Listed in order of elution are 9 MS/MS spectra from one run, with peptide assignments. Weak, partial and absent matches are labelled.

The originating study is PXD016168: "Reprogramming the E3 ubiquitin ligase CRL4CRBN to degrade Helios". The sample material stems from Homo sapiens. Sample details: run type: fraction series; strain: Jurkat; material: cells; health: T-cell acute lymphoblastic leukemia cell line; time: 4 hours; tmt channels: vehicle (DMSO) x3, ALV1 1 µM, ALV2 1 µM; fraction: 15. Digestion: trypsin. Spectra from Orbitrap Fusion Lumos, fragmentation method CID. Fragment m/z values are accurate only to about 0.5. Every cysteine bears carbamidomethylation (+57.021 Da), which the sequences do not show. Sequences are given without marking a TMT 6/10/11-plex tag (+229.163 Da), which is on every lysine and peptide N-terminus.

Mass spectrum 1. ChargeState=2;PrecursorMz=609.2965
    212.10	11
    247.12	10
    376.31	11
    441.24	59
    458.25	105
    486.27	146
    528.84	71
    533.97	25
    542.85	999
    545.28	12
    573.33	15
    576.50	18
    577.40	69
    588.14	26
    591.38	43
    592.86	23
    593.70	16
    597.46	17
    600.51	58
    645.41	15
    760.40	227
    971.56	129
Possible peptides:
  AAADSDPNLD, probability 0.85
Interpreted peaks:
- 247.12: y2
- 441.24: y4-NH3
- 458.25: y4
- 600.51: parent-H2O 2+
- 645.41: b5
- 760.40: b6
- 971.56: b8

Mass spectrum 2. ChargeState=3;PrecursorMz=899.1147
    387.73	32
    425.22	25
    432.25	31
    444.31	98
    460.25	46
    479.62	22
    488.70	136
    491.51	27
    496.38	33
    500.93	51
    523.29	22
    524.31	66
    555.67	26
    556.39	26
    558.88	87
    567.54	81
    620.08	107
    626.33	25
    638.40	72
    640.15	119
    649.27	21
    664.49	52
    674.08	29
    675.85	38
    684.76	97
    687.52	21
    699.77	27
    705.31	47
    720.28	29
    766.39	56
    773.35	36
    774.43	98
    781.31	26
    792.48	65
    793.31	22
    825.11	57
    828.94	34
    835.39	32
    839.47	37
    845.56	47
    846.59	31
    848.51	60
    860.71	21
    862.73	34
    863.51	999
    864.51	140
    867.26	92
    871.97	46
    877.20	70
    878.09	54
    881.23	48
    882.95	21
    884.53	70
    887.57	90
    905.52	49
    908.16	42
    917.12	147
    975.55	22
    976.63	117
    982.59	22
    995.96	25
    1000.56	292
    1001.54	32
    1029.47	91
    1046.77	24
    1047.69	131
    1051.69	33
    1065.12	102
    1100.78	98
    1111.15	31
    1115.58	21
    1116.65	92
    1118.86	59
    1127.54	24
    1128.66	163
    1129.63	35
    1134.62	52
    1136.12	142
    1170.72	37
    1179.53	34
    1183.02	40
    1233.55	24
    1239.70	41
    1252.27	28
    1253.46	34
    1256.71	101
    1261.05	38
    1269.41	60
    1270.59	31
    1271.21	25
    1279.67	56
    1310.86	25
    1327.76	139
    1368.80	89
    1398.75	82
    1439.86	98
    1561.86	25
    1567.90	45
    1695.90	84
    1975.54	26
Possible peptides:
  TQ[+0.9840]SSASLAASYAAQQHPQAAASYR, probability 0.98
Interpreted peaks:
- 425.22: y3
- 496.38: y4
- 500.93: y9 2+
- 567.54: y5
- 638.40: y6
- 684.76: b12 2+
- 687.52: b5-H2O
- 766.39: y7
- 774.43: b6-H2O
- 792.48: b6
- 793.31: b6 M+1
- 825.11: y15 2+
- 839.47: b15-H2O 2+
- 845.56: y8-H2O
- 848.51: b15 2+
- 860.71: y16 2+
- 863.51: y8
- 864.51: y8 M+1
- 905.52: b7
- 917.12: b16 2+
- 976.63: b8
- 982.59: y9-H2O
- 1000.56: y9
- 1001.54: y9 M+1
- 1029.47: b18 2+
- 1047.69: b9
- 1065.12: b19 2+
- 1100.78: b20 2+
- 1116.65: b10-H2O
- 1118.86: y22 2+
- 1128.66: y10
- 1129.63: y10 M+1
- 1134.62: b10
- 1136.12: b21 2+
- 1170.72: b22-H2O 2+
- 1239.70: y11-NH3
- 1256.71: y11
- 1327.76: y12
- 1368.80: b12
- 1398.75: y13
- 1439.86: b13
- 1561.86: y14
- 1567.90: b14
- 1695.90: b15

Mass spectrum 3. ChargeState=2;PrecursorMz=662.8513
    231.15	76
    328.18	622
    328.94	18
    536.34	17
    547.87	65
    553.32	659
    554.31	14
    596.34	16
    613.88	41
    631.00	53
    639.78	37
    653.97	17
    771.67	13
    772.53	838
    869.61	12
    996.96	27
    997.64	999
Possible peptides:
  AVESGVPQPPD, probability 0.90
Interpreted peaks:
- 231.15: y2
- 328.18: y3
- 536.34: y5-NH3
- 553.32: y5
- 554.31: y5 M+1
- 772.53: b6
- 869.61: b7
- 997.64: b8

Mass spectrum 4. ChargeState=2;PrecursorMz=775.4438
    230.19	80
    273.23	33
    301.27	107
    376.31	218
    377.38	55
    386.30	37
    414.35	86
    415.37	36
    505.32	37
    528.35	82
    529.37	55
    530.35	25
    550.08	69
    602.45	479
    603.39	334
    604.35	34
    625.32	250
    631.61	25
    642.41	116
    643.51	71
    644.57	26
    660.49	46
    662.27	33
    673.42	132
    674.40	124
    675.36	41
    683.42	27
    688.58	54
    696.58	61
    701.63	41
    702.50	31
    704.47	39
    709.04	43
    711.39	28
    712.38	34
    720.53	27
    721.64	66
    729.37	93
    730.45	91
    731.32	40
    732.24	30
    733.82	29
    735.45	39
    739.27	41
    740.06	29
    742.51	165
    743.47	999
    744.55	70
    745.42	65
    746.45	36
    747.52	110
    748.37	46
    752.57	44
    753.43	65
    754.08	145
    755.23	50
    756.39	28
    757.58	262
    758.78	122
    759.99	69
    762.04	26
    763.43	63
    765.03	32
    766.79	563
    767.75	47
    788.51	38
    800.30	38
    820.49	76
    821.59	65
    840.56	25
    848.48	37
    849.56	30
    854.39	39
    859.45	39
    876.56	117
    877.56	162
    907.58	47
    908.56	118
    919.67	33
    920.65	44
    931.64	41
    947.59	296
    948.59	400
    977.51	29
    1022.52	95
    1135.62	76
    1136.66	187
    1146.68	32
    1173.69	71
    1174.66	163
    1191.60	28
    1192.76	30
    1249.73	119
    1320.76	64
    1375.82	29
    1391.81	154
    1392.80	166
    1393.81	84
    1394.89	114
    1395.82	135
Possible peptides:
  AINNSFAPEK at M+1, probability 0.70
  AINN[+0.9840]SFAPEK, probability 0.25
Interpreted peaks, assuming the first:
- 273.23: a1
- 301.27: b1
- 376.31: y1
- 377.38: y1 M+1
- 386.30: a2
- 414.35: b2
- 505.32: y2
- 528.35: b3
- 602.45: y3
- 625.32: b4-NH3
- 642.41: b4
- 673.42: y4
- 711.39: b5-H2O
- 712.38: b5-NH3
- 729.37: b5
- 766.79: parent-NH3 2+
- 820.49: y5
- 859.45: b6-NH3
- 876.56: b6
- 907.58: y6
- 947.59: b7
- 1135.62: y8
- 1173.69: b9

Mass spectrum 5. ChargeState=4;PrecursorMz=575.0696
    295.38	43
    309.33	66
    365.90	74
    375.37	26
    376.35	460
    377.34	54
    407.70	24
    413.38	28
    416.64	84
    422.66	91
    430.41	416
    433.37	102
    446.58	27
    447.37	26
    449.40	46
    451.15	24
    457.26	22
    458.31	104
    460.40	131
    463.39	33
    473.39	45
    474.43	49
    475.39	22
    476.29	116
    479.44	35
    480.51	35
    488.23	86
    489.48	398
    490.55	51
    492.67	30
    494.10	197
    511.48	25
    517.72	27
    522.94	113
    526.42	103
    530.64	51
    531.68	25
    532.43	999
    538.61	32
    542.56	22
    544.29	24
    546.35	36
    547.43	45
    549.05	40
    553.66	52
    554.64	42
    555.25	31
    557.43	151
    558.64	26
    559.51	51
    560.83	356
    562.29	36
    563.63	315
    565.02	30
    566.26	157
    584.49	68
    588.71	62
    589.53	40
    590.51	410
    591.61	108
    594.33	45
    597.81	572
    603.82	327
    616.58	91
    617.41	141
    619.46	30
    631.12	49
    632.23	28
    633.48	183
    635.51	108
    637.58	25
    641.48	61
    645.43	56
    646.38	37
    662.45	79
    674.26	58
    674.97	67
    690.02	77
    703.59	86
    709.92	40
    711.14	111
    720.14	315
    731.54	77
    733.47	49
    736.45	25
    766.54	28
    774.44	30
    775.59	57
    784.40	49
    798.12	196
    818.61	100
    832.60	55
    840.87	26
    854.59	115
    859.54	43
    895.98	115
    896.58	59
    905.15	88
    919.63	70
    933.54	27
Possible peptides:
  YSHLQ[+0.9840]PGDHLTDITLK, probability 0.95
Interpreted peaks:
- 376.35: y1
- 377.34: y1 M+1
- 430.41: b5 2+
- 460.40: y6 2+ or b10 3+
- 489.48: y2
- 490.55: y2 M+1
- 494.10: b11 3+
- 532.43: b12 3+
- 590.51: y3
- 591.61: y3 M+1
- 603.82: b14 3+
- 617.41: b3
- 633.48: b9 2+
- 703.59: y4
- 711.14: y11-H2O 2+
- 720.14: y11 2+
- 798.12: b12 2+
- 818.61: y5
- 854.59: b13 2+
- 859.54: b5
- 895.98: b14-H2O 2+
- 905.15: b14 2+
- 919.63: y6

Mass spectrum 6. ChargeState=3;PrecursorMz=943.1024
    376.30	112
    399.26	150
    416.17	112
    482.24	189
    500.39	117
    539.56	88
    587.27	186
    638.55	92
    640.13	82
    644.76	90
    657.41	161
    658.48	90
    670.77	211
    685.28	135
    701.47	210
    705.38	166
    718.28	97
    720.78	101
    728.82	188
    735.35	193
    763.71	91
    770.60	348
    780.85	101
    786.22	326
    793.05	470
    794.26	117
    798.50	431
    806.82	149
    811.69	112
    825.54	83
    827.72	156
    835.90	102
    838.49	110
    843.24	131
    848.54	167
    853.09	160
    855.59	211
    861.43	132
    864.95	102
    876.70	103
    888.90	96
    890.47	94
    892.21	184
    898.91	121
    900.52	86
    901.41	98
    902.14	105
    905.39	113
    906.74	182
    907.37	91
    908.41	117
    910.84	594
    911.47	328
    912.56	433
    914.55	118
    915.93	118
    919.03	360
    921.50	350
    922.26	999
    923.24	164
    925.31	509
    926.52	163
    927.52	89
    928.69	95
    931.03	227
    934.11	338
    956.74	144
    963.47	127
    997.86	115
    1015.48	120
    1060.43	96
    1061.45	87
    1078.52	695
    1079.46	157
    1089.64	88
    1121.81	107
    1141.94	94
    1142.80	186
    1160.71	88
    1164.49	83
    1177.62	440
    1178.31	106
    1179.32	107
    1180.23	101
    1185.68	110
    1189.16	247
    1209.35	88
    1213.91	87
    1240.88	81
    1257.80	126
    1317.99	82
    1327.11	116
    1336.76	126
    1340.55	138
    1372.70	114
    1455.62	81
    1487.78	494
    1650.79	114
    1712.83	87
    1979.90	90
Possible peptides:
  IGS[+27.9949]LGLGTGEDDDYVDDFNSTSHR, probability 0.75
Interpreted peaks:
- 399.26: y3
- 482.24: y8 2+ or y4-H2O
- 500.39: y4
- 587.27: y5
- 701.47: y6
- 770.60: a6
- 786.22: y13 2+
- 798.50: b6
- 848.54: y7
- 855.59: b7
- 956.74: b8
- 963.47: y8
- 1015.48: y18 2+
- 1078.52: y9
- 1079.46: y9 M+1
- 1142.80: b10
- 1177.62: y10
- 1257.80: b11
- 1327.11: b23 2+
- 1340.55: y11
- 1372.70: b12
- 1455.62: y12
- 1487.78: b13
- 1650.79: b14
- 1979.90: b17

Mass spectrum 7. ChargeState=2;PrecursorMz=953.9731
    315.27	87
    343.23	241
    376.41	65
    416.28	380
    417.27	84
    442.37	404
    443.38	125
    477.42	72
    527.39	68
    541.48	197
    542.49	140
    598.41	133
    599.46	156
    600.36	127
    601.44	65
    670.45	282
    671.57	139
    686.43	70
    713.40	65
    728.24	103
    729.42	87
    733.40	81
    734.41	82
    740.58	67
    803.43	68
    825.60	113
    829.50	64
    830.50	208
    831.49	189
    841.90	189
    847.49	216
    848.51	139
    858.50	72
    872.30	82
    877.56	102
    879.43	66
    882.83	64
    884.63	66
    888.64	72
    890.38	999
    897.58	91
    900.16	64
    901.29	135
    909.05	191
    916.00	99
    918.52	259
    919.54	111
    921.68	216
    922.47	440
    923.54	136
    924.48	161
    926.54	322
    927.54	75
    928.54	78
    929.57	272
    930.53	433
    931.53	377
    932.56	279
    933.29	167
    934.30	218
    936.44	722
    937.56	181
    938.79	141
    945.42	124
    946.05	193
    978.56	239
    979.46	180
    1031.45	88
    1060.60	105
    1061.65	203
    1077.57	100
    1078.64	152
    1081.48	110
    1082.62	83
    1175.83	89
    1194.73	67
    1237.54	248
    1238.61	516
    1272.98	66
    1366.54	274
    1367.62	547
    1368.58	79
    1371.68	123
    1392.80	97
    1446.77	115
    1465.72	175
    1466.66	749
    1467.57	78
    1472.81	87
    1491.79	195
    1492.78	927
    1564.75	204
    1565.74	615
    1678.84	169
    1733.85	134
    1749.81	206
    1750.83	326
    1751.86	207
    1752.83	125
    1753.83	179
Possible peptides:
  LVVECVMNN[-17.0265]VTCTR, probability 0.25
  LVVECVMN[-17.0265]NVTCTR, probability 0.05
Interpreted peaks, assuming the first:
- 315.27: a1
- 343.23: b1
- 442.37: b2
- 443.38: b2 M+1
- 541.48: b3
- 670.45: b4
- 671.57: b4 M+1
- 733.40: y6
- 829.50: y7-H2O
- 830.50: b5
- 847.49: y7
- 848.51: y7 M+1
- 929.57: b6
- 978.56: y8
- 979.46: y8 M+1
- 1060.60: b7
- 1077.57: y9
- 1237.54: y10
- 1366.54: y11
- 1465.72: y12
- 1564.75: y13

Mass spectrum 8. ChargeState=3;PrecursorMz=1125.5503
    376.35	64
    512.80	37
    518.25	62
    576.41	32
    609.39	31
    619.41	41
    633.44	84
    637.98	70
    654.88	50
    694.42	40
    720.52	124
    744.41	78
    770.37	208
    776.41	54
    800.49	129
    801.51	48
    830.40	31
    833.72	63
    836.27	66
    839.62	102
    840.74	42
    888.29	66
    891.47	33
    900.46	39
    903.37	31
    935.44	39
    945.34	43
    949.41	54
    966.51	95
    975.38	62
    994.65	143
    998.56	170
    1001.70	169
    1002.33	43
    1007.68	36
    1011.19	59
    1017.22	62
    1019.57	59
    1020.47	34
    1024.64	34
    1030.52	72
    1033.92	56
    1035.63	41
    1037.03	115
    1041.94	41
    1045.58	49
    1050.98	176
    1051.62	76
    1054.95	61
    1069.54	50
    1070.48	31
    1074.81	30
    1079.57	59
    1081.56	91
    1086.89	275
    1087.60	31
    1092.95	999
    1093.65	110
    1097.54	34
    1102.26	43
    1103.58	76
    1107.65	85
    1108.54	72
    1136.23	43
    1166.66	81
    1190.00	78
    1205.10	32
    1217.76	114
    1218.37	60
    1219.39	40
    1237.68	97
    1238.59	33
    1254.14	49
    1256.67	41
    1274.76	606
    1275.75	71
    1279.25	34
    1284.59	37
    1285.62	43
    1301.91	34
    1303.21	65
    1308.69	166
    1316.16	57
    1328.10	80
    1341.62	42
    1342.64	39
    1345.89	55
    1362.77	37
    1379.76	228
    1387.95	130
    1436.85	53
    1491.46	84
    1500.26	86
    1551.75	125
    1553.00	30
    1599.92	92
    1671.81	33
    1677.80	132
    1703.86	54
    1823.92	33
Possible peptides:
  AHCGDPVSLAAAGDGS[+79.9663]PDIGPTGELSGSLK, probability 0.98
Interpreted peaks:
- 376.35: y1
- 576.41: y3
- 609.39: y10 2+
- 619.41: b10 2+
- 633.44: y4
- 654.88: b11 2+
- 694.42: y12 2+
- 720.52: y5
- 770.37: b5
- 776.41: b14 2+
- 800.49: y14 2+
- 833.72: y6
- 839.62: b16-H3PO4 2+
- 966.51: b7
- 994.65: b18 2+
- 998.56: y18 2+
- 1001.70: y8-H2O
- 1019.57: y8
- 1030.52: b20-H3PO4 2+
- 1050.98: b19 2+
- 1069.54: y20 2+
- 1092.95: parent-H3PO4 3+
- 1166.66: b9
- 1205.10: y23 2+
- 1217.76: y10
- 1237.68: b10
- 1238.59: b10 M+1
- 1274.76: y11
- 1275.75: y11 M+1
- 1279.25: b25-H3PO4 2+
- 1303.21: y25 2+
- 1308.69: b11
- 1328.10: b25 2+
- 1379.76: b12
- 1387.95: y12
- 1436.85: b13
- 1491.46: b29-H2O 2+
- 1500.26: b29 2+
- 1551.75: b14
- 1599.92: y14
- 1677.80: b16-H3PO4
- 1823.92: y16

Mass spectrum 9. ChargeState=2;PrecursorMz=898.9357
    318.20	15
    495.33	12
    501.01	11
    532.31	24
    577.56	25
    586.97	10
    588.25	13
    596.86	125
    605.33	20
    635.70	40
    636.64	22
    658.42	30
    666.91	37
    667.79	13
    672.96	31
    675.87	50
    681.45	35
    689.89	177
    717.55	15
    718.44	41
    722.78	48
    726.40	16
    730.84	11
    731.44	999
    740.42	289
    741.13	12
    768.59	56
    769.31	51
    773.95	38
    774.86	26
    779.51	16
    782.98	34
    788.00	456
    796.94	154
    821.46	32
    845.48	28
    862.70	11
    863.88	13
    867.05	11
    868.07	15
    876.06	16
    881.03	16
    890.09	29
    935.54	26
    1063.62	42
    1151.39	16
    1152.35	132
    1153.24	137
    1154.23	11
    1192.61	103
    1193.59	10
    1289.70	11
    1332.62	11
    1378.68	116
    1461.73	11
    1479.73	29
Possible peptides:
  HQYYNQEWTLW, probability 0.99
Interpreted peaks:
- 318.20: y2
- 495.33: b2
- 532.31: b6 2+
- 596.86: b7 2+
- 605.33: y4
- 658.42: b3
- 689.89: b8 2+
- 731.44: b9-H2O 2+
- 740.42: b9 2+
- 788.00: b10-H2O 2+
- 796.94: b10 2+
- 821.46: b4
- 845.48: y6-NH3
- 890.09: parent-H2O 2+
- 935.54: b5
- 1063.62: b6
- 1192.61: b7
- 1193.59: b7 M+1
- 1378.68: b8
- 1461.73: b9-H2O
- 1479.73: b9